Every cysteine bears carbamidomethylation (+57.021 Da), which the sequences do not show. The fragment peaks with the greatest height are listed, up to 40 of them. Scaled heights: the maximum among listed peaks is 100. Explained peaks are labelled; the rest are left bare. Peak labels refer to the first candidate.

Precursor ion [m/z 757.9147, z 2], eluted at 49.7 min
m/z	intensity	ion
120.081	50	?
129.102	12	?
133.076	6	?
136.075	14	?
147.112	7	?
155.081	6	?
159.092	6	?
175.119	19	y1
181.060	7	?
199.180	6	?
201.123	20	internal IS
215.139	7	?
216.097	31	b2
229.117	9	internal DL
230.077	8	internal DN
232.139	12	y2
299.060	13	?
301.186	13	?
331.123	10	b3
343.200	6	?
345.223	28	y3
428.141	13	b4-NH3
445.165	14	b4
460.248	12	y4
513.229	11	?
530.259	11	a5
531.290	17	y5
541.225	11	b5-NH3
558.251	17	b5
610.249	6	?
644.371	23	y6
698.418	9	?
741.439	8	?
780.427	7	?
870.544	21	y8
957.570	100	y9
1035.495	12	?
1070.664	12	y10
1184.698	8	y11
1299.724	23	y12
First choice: SQDNISIIIADLGR
Match probability: 0.99
PTMs: none | Calculated mass: 1513.8100 Da | Precursor mass error: +3.2 ppm | Share of listed intensity explained: 67% | Bonds covered: 11 of 13 | Measured neutral mass: 1513.815 Da

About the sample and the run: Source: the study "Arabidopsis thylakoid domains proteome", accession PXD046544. The biological material was derived from Arabidopsis thaliana. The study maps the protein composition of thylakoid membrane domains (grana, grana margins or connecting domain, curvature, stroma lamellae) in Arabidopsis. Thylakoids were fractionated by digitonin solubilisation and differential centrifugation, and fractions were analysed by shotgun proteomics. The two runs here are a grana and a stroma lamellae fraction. Experimental condition: strain: Col-0; genotype: wild type; material: thylakoid grana fraction. The proteins had been digested by trypsin. Measured on Q Exactive (HCD).